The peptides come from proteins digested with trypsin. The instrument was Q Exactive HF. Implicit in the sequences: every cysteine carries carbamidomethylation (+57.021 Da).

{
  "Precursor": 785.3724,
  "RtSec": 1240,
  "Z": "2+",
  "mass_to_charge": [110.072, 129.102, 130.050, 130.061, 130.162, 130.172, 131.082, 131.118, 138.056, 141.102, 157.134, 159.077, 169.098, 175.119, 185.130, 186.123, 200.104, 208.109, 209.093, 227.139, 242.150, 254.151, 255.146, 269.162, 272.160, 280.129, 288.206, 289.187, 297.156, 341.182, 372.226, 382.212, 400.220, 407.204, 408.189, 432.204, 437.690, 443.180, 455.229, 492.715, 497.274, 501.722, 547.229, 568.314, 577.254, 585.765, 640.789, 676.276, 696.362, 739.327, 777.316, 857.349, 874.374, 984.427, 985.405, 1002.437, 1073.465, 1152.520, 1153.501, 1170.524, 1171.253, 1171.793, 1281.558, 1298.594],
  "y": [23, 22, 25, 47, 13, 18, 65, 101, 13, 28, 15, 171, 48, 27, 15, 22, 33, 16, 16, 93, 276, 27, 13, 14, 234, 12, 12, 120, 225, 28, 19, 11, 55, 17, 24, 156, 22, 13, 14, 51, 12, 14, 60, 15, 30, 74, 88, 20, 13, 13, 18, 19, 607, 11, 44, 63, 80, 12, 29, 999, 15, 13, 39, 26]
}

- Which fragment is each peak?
  175.12 (y1), 432.20 (y3), 547.23 (y4), 676.28 (y5), 777.32 (y6), 874.37 (y7), 437.69 (y7^2+), 1002.44 (y8), 501.72 (y8^2+), 1073.47 (y9), 1170.52 (y10), 585.77 (y10^2+), 1298.59 (y11), 159.08 (b2), 272.16 (b3), 400.22 (b4), 497.27 (b5), 568.31 (b6), 696.36 (b7), 255.15 (y2-NH3), 857.35 (y7-NH3), 984.43 (y8-H2O), 985.41 (y8-NH3), 492.72 (y8-H2O^2+), 1152.52 (y10-H2O), 1153.50 (y10-NH3), 577.25 (y10-NH3^2+), 640.79 (y11-H2O^2+), 254.15 (b3-H2O), 382.21 (b4-H2O), 1281.56 (b12-NH3), 131.08 (a2), 372.23 (a4), 141.10 (PA-CO internal), 157.13 (AL-CO internal), 169.10 (PA internal), 185.13 (AL internal), 200.10 (AQ internal), 242.15 (LQ internal), 297.16 (QPA internal), 443.18 (PTED internal)

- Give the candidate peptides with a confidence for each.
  {"SALQPAQPTEDCPR": "high"}

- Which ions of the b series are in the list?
  b2, b3, b4, b5, b6 and b7.

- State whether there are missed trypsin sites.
  None were missed.

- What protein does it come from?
  Obstructor E2 (A0A0F6PMG7, Locusta migratoria), residues 88 to 101.